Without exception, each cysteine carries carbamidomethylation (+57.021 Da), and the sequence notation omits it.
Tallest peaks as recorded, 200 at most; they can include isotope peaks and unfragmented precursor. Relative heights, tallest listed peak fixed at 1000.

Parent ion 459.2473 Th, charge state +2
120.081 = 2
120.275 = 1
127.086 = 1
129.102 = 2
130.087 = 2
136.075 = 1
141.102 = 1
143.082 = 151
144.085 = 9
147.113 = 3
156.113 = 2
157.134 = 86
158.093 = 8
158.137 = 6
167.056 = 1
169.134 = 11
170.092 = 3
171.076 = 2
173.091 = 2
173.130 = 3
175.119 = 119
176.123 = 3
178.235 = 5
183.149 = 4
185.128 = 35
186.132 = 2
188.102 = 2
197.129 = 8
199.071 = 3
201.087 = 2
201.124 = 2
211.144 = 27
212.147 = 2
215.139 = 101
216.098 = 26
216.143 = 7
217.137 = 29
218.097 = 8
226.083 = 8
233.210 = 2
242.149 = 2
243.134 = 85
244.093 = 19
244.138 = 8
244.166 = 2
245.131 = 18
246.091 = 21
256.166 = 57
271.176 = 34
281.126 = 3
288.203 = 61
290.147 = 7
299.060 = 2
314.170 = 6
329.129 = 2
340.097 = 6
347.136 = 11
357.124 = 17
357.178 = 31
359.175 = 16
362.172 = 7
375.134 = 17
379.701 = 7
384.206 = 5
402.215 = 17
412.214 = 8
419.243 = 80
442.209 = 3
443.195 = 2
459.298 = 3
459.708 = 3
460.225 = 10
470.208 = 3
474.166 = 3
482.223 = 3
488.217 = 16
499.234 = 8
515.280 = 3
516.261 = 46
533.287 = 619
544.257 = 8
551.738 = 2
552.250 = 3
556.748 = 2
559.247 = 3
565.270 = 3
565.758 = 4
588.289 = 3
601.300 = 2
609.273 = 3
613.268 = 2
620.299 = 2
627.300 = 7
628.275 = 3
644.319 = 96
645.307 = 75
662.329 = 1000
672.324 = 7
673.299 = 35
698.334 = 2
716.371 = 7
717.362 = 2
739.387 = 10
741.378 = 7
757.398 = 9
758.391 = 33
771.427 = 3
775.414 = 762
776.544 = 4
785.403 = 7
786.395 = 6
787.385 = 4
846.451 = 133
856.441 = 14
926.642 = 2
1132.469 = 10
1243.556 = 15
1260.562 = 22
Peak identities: 143.082 is b2, 144.085 is b2+i, 157.134 is int. AL-CO, 158.093 is y1-NH3, 158.137 is int. AL-CO+i, 175.119 is y1, 176.123 is y1+i, 185.128 is int. AL, 186.132 is int. AL+i, 215.139 is int. LE-CO, 216.098 is int. EN-CO, 216.143 is int. LE-CO+i, 217.137 is int. ML-CO, 218.097 is int. NM-CO, 226.083 is int. EN-H2O, 243.134 is int. LE, 244.093 is int. EN, 244.138 is int. LE+i, 245.131 is int. ML, 246.091 is int. NM, 256.166 is b3, 271.176 is y2-NH3, 288.203 is y2, 314.170 is int. ALE, 357.124 is int. ENM-H2O, 357.178 is int. LEN, 359.175 is int. NML, 375.134 is int. ENM, 379.701 is y6-NH3^2, 402.215 is y3-NH3, 419.243 is y3, 482.223 is b5-NH3, 488.217 is int. LENM, 515.280 is y4-H2O, 516.261 is y4-NH3, 533.287 is y4, 613.268 is b6-NH3, 644.319 is y5-H2O, 645.307 is y5-NH3, 662.329 is y5, 757.398 is y6-H2O, 758.391 is y6-NH3, 775.414 is y6, 846.451 is y7
Suggested sequence: AALENMLR [99%]
PTMs: none | Molecular formula: C38H68N12O12S | Calculated mass: 916.4800 Da | Species: Trichoplusia ni | Neutral mass: 916.480 Da | Stretches of unproven order: none

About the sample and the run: Species in the dataset: Spodoptera frugiperda and Trichoplusia ni. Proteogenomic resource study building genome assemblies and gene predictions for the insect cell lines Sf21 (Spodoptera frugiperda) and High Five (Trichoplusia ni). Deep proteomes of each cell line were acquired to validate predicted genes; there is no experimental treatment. Sample conditions: strain: High Five; material: cells; extract: tryptic peptides, high pH reversed-phase prefractionated; method: MaxQuant Andromeda peak list, HCD FTMS. Digestion of the proteins employed trypsin. The software merged each recognised isotope cluster into one peak at charge 1.